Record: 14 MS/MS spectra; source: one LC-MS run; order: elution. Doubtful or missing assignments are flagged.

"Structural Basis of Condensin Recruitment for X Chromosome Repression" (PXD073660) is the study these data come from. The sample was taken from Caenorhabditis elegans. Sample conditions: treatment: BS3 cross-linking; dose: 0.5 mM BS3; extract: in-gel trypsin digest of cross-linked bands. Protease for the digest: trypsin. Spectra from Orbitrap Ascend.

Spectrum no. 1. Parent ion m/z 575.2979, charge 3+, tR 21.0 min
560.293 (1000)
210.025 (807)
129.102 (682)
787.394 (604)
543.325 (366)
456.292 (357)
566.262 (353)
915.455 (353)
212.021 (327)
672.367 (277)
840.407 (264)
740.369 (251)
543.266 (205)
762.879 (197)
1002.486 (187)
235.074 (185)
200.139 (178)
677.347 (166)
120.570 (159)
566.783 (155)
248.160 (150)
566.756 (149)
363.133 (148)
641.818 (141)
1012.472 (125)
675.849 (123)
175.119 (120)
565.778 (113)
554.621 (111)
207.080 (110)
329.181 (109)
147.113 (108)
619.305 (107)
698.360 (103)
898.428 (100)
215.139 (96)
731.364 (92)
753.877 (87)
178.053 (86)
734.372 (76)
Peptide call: AKEIAEK(+114.03)YNDTVTK
Confidence in the match: 0.30
Explained peaks:
* 129.102 = y1-H2O
* 147.113 = y1
* 200.139 = b2
* 248.160 = y2
* 329.181 = b3
* 641.818 = y10^2
* 677.347 = y6
* 698.360 = y11^2
* 762.879 = y12^2
* 840.407 = y7

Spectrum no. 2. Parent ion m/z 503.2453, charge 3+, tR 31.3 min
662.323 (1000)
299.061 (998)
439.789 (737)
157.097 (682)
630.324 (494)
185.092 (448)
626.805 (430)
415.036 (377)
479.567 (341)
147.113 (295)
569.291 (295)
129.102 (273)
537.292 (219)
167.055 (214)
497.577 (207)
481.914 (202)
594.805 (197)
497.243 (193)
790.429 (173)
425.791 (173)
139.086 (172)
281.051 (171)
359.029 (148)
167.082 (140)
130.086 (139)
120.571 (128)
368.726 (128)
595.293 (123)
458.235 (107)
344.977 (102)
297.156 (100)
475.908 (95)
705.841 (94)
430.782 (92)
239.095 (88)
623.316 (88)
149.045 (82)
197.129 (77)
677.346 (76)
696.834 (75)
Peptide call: (+26.02)-ASADSM(+15.99)IDRVC(+57.02)IK
Confidence in the match: 0.75
Explained peaks:
* 129.102 = y1-H2O
* 130.086 = y1-NH3
* 147.113 = y1
* 157.097 = a2
* 167.082 = b2-H2O
* 185.092 = b2
* 481.914 = precursor-CH4SO^3
* 497.243 = precursor-H2O^3
* 497.577 = precursor-H2O^3+i
* 537.292 = y9-CH4SO^2
* 569.291 = y9^2
* 594.805 = y10-CH4SO^2
* 626.805 = y10^2
* 630.324 = y11-CH4SO^2
* 662.323 = y11^2
* 696.834 = y12-H2O^2
* 705.841 = y12^2
* 790.429 = y6

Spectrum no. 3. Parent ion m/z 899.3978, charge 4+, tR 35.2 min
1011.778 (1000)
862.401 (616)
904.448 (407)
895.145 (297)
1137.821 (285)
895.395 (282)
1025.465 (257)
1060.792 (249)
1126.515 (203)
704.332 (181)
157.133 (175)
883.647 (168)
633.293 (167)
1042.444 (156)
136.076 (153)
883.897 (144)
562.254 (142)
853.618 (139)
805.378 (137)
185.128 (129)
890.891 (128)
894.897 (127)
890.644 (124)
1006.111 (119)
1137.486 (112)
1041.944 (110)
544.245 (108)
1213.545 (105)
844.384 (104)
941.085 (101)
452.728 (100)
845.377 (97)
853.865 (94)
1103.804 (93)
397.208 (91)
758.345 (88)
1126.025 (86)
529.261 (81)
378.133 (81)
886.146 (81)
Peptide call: ALTEM(+15.99)PDYQAADERPNNQPTTSTYGTANTENR and a sodium ion in place of a proton (+21.982 Da), position not fixed by the fragments
Confidence in the match: 0.40
Explained peaks:
* 136.076 = immonium Y
* 157.133 = a2
* 185.128 = b2
* 378.133 = int TEM(+15.99)
* 397.208 = b4-H2O
* 544.245 = b5-H2O
* 562.254 = b5
* 633.293 = y5
* 704.332 = y6
* 805.378 = y7
* 844.384 = y8-H2O
* 845.377 = y8-NH3
* 862.401 = y8
* 894.897 = precursor-H2O^4
* 895.145 = precursor-NH3^4
* 895.395 = precursor-NH3^4+i
* 941.085 = y25^3
* 1011.778 = y27^3
* 1025.465 = y9
* 1041.944 = b18^2
* 1042.444 = b18^2+i
* 1060.792 = y28^3
* 1103.804 = y29^3
* 1126.025 = y20^2
* 1126.515 = y10
* 1137.486 = y30^3
* 1137.821 = y30^3+i
* 1213.545 = y11

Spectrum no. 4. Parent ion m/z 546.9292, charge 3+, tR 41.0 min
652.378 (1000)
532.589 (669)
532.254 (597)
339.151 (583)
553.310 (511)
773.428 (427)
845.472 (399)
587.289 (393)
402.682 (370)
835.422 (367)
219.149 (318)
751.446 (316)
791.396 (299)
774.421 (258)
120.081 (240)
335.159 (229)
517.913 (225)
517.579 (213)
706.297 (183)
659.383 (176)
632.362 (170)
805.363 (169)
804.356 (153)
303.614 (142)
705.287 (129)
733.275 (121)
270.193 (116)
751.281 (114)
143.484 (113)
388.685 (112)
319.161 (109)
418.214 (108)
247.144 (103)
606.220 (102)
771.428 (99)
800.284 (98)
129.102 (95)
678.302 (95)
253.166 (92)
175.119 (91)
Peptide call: IRPADVVPETIM(+15.99)TK with an iron(III) ion in place of three protons (+52.911 Da); the site is not settled
Confidence in the match: 0.40
Explained peaks:
* 129.102 = y1-H2O
* 175.119 = b3-H2O^2
* 253.166 = b2-NH3
* 270.193 = b2
* 303.614 = b5^2
* 402.682 = b7^2
* 418.214 = y7^2
* 606.220 = b5
* 705.287 = b6
* 771.428 = y7-CH4SO
* 804.356 = b7
* 835.422 = y7

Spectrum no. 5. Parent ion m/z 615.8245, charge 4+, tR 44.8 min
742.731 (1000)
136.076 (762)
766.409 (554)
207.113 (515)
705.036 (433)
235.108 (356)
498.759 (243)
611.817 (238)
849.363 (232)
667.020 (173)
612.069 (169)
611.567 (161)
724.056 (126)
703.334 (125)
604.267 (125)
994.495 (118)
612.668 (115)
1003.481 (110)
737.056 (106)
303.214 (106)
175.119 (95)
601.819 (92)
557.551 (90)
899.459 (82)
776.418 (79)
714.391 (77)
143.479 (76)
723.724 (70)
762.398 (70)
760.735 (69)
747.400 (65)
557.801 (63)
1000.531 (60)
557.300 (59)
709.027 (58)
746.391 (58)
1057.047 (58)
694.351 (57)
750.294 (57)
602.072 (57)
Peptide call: YALNYQRPPLHIDK(+57.02)FDEKR
Confidence in the match: 0.45
Not ruled out: YALNYQRPPLHID(+57.02)KFDEKR, 0.20; YALNYQRPPLH(+57.02)IDKFDEKR, 0.05
Explained peaks, taking the likeliest candidate:
* 136.076 = immonium Y
* 175.119 = y1
* 207.113 = a2
* 235.108 = b2
* 303.214 = y2
* 557.300 = y17^4
* 557.551 = y17^4+i
* 557.801 = y17^4+2i
* 611.567 = precursor-NH3^4
* 611.817 = precursor-NH3^4+i
* 612.069 = precursor-NH3^4+2i
* 612.668 = y14^3
* 667.020 = y15^3
* 694.351 = y5
* 705.036 = y16^3
* 742.731 = y17^3
* 766.409 = y18^3
* 776.418 = y12^2
* 994.495 = y7
* 1057.047 = y16^2

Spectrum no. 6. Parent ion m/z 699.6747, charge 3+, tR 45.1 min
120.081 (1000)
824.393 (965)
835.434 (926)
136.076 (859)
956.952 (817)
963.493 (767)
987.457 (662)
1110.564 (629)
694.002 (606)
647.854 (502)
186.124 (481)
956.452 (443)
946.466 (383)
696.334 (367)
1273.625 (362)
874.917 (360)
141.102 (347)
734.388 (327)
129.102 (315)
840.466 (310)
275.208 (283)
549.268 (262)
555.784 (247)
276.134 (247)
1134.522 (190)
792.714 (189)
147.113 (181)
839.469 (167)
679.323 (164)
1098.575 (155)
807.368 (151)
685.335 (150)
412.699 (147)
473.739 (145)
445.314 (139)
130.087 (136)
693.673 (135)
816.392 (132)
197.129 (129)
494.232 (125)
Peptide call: K(+57.02)YEAFQYFQTC(+57.02)EAVKK
Confidence in the match: 0.65
Not ruled out: (+57.02)-KYEAFQYFQTC(+57.02)EAVKK, 0.25
Explained peaks, taking the likeliest candidate:
* 120.081 = immonium F
* 129.102 = y1-H2O
* 130.087 = y1-NH3
* 136.076 = immonium Y
* 147.113 = y1
* 275.208 = y2
* 276.134 = int FQ
* 412.699 = b6^2
* 445.314 = y4
* 473.739 = y8-NH3^2
* 494.232 = b7^2
* 549.268 = b4
* 555.784 = y9^2
* 693.673 = precursor-H2O^3
* 694.002 = precursor-NH3^3
* 696.334 = b5
* 734.388 = y6
* 807.368 = b6-NH3
* 824.393 = b6
* 835.434 = y7
* 874.917 = y14^2
* 946.466 = y8-NH3
* 956.452 = y15^2
* 956.952 = y15^2+i
* 963.493 = y8
* 987.457 = b7
* 1110.564 = y9
* 1134.522 = b8
* 1273.625 = y10

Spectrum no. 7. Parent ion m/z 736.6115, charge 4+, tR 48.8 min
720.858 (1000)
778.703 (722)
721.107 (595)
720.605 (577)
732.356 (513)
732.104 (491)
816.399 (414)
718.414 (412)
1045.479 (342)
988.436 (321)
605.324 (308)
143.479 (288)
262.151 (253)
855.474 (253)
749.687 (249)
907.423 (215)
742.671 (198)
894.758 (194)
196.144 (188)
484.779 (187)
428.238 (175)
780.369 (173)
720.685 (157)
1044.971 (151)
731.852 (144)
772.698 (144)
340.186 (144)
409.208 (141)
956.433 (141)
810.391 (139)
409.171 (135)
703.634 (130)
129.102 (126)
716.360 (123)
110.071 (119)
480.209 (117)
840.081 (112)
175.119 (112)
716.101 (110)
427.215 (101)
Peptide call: QIDS(-18.01)ALSSGTVM(+15.99)RDSNGEEIHLTLESR
Confidence in the match: 0.20
Not ruled out: QID(-18.01)SALSSGTVM(+15.99)RDSNGEEIHLTLESR, 0.15
Explained peaks, taking the likeliest candidate:
* 110.071 = immonium H
* 175.119 = y1
* 262.151 = y2
* 409.171 = b4-NH3
* 428.238 = y7^2
* 480.209 = b5-NH3
* 484.779 = y8^2
* 605.324 = y5
* 718.414 = y6
* 720.605 = precursor-CH4SO^4
* 720.685 = y19^3
* 720.858 = precursor-CH4SO^4+i
* 721.107 = precursor-CH4SO^4+2i
* 732.104 = precursor-H2O^4
* 732.356 = precursor-NH3^4
* 742.671 = b21^3
* 749.687 = y20^3
* 778.703 = y21^3
* 780.369 = b22^3
* 816.399 = y22^3
* 840.081 = y23^3
* 855.474 = y7
* 894.758 = b25^3
* 988.436 = b19^2
* 1044.971 = b20^2
* 1045.479 = b20^2+i

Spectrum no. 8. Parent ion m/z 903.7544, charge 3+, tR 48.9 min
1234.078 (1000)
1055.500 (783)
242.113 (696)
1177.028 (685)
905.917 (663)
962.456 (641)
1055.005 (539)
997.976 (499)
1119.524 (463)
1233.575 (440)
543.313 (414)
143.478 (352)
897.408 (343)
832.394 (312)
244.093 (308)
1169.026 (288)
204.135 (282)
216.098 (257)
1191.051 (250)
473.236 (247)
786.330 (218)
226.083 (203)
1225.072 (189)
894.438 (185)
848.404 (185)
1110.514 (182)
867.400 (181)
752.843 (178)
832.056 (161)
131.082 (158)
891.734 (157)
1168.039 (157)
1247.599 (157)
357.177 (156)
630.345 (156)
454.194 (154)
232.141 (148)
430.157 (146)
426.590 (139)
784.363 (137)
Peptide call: S(+27.99)QLDENAIDEQESYRNM(+15.99)VPEIGK
Confidence in the match: 0.35
Explained peaks:
* 204.135 = y2
* 216.098 = a2
* 226.083 = b2-H2O
* 244.093 = b2
* 357.177 = b3
* 430.157 = int DENA
* 454.194 = b4-H2O
* 543.313 = y5
* 786.330 = b7
* 848.404 = y14^2
* 897.408 = y15-NH3^2
* 905.917 = y15^2
* 962.456 = y16^2
* 997.976 = y17^2
* 1055.005 = y18^2
* 1055.500 = y18^2+i
* 1110.514 = y19-H2O^2
* 1119.524 = y19^2
* 1168.039 = y20-H2O^2
* 1177.028 = y20^2
* 1225.072 = y21-NH3^2
* 1233.575 = y21^2
* 1234.078 = y21^2+i

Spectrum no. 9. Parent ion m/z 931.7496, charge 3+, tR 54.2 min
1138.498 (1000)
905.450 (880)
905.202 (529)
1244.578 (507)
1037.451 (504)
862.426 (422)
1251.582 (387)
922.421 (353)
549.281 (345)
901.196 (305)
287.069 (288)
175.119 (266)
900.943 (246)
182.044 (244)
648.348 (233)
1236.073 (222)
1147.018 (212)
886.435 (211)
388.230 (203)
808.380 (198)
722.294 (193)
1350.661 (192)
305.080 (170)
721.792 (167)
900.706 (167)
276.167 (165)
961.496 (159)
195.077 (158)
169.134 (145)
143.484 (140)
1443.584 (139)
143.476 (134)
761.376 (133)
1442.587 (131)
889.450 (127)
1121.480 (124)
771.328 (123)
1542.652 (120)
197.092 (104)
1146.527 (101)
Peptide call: (+43.01)-DM(+15.99)PVENYDKYEVLTDNC(+57.02)VC(+57.02)ITR
Confidence in the match: 0.55
Explained peaks:
* 175.119 = y1
* 276.167 = y2
* 549.281 = y4
* 648.348 = y5
* 722.294 = b11^2
* 808.380 = y6
* 922.421 = y7
* 1037.451 = y8
* 1121.480 = y9-NH3
* 1138.498 = y9
* 1146.527 = y18^2
* 1236.073 = y20-NH3^2
* 1244.578 = y20^2
* 1251.582 = y10
* 1350.661 = y11
* 1443.584 = b11
* 1542.652 = b12

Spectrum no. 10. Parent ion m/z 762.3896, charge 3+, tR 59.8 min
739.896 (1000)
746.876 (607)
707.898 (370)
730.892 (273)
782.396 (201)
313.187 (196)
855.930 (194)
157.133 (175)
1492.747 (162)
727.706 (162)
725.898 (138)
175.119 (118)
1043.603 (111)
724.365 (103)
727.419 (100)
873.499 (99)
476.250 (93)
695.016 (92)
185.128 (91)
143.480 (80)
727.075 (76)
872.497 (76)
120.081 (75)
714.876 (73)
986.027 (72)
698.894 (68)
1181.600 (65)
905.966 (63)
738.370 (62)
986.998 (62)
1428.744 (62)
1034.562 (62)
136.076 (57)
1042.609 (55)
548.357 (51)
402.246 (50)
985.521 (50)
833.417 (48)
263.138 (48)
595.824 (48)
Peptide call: no confident match

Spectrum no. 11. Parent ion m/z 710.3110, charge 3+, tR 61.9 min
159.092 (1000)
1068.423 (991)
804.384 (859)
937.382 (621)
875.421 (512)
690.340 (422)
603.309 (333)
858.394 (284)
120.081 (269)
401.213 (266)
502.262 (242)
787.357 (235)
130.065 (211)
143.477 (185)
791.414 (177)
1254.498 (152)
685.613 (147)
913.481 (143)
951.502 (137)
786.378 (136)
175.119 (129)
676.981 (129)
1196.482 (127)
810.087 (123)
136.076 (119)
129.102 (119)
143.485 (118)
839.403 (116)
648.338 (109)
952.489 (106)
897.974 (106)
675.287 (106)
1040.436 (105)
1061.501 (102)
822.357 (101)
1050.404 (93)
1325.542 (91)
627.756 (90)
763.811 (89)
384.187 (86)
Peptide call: (+42.01)-SFHNFFDMWANSTTPER
Confidence in the match: 0.25
Explained peaks:
* 120.081 = immonium F
* 159.092 = immonium W
* 175.119 = y1
* 384.187 = y3-NH3
* 401.213 = y3
* 502.262 = y4
* 603.309 = y5
* 627.756 = b9^2
* 675.287 = b5
* 690.340 = y6
* 763.811 = b12^2
* 786.378 = y7-H2O
* 787.357 = y7-NH3
* 804.384 = y7
* 822.357 = b6
* 875.421 = y8
* 937.382 = b7
* 1050.404 = b8-H2O
* 1061.501 = y9
* 1068.423 = b8
* 1254.498 = b9
* 1325.542 = b10

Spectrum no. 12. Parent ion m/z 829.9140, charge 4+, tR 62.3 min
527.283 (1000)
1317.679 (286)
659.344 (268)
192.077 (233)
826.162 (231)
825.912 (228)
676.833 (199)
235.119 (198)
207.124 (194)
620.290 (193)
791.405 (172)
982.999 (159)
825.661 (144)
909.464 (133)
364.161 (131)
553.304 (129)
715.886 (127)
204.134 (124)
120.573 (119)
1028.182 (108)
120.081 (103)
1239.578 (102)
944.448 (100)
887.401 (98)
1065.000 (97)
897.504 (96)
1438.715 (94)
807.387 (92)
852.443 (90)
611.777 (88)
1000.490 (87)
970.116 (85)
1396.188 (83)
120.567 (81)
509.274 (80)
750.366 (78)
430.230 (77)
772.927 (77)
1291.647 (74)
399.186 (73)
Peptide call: (+26.02)-AHESVNKDFGQIFNC(+57.02)LLPDAHASLVPPEGK
Confidence in the match: 0.35
Explained peaks:
* 120.081 = immonium F
* 204.134 = y2
* 207.124 = a2
* 235.119 = b2
* 364.161 = b3
* 430.230 = y4
* 509.274 = y5-H2O
* 527.283 = y5
* 553.304 = y11^2
* 611.777 = b11-NH3^2
* 620.290 = b11^2
* 659.344 = y13^2
* 676.833 = b12^2
* 715.886 = y14^2
* 750.366 = b13^2
* 807.387 = b14^2
* 825.661 = precursor-NH3^4
* 825.912 = precursor-NH3^4+i
* 826.162 = precursor-NH3^4+2i
* 852.443 = y16^2
* 887.401 = b15^2
* 897.504 = y9
* 909.464 = y17^2
* 982.999 = y18^2
* 1000.490 = b17^2
* 1028.182 = y28^3
* 1239.578 = b11
* 1317.679 = y13

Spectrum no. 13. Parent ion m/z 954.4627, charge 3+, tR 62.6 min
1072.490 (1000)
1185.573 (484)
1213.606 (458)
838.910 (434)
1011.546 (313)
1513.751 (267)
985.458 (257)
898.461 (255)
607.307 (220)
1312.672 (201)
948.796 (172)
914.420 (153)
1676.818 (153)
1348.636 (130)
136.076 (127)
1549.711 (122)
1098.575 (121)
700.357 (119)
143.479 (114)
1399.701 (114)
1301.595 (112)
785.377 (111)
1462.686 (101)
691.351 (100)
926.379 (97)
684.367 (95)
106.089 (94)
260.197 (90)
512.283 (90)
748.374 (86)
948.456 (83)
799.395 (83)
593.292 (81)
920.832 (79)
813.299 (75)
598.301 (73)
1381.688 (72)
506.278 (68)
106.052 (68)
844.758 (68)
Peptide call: (+42.01)-ATDLRADLLSDVSNYISADDTAHDLK
Confidence in the match: 0.75
Explained peaks:
* 136.076 = immonium Y
* 260.197 = y2
* 506.278 = b9^2
* 512.283 = y4
* 593.292 = y11^2
* 598.301 = b11-H2O^2
* 607.307 = b11^2
* 684.367 = y6
* 691.351 = b13-H2O^2
* 700.357 = b13^2
* 748.374 = b14-H2O^2
* 785.377 = b7
* 799.395 = y7
* 838.910 = b15^2
* 844.758 = y23^3
* 898.461 = b8
* 914.420 = y8
* 948.456 = precursor-H2O^3
* 948.796 = precursor-NH3^3
* 985.458 = y9
* 1011.546 = b9
* 1072.490 = y10
* 1098.575 = b10
* 1185.573 = y11
* 1213.606 = b11
* 1301.595 = b24^2
* 1312.672 = b12
* 1348.636 = y12
* 1381.688 = b13-H2O
* 1399.701 = b13
* 1462.686 = y13
* 1513.751 = b14
* 1549.711 = y14
* 1676.818 = b15

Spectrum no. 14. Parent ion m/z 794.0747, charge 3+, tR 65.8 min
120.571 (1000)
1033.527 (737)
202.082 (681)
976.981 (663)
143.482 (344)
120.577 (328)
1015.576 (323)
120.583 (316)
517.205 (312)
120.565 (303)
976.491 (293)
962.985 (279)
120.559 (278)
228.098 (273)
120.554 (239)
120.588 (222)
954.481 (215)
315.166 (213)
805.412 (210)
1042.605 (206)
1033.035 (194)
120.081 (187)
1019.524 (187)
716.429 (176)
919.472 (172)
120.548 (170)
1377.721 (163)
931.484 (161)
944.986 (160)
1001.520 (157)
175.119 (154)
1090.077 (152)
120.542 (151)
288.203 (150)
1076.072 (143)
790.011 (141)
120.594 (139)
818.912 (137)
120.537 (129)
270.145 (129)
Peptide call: SNILDS(+27.99)IC(+57.02)FIM(+15.99)GINKLDNIR
Confidence in the match: 0.40
Explained peaks:
* 120.081 = immonium F
* 175.119 = y1
* 202.082 = b2
* 288.203 = y2
* 315.166 = b3
* 805.412 = y13^2
* 919.472 = y15^2
* 944.986 = y16-CH4SO^2
* 976.981 = y16^2
* 1001.520 = y17-CH4SO^2
* 1033.527 = y17^2
* 1042.605 = y9
* 1090.077 = y18^2